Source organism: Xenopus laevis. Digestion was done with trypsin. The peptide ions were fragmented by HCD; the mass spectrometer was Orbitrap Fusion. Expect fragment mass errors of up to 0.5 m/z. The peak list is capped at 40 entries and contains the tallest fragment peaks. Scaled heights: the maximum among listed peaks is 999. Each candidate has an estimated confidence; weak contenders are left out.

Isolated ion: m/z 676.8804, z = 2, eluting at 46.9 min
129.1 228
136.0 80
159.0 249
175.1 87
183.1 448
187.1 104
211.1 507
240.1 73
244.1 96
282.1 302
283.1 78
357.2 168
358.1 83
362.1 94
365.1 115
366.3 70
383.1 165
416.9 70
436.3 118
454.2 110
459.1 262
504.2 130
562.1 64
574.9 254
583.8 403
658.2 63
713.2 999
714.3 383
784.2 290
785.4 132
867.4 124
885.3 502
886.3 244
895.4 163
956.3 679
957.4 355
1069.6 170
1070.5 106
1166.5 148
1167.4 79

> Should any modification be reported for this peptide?
The answer is no.

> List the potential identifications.
- SVPLATAPIAEQR (very strong)

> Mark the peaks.
y_1 (175.1) | y_6 (713.2) | y_6(2+) (357.2) | y_7 (784.2) | y_8 (885.3) | y_9 (956.3) | y_10 (1069.6) | y_11 (1166.5) | y_11(2+) (583.8) | b_2 (187.1) | y_8-H2O (867.4) | y_11-H2O(2+) (574.9) | a_2 (159.0) | y_6 isotope (714.3) | y_7 isotope (785.4) | y_8 isotope (886.3) | y_9 isotope (957.4) | y_10 isotope (1070.5) | y_11 isotope (1167.4)

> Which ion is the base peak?
m/z 713.2 is due to y_6, that is, the last 6 residues (PIAEQR), charge 1+.

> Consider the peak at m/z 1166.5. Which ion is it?
It is y_11 at m/z 1166.5: the last 11 residues (PLATAPIAEQR), charge 1+.

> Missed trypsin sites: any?
No site was missed.

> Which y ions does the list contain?
y1, y6, y7, y8, y9, y10 and y11.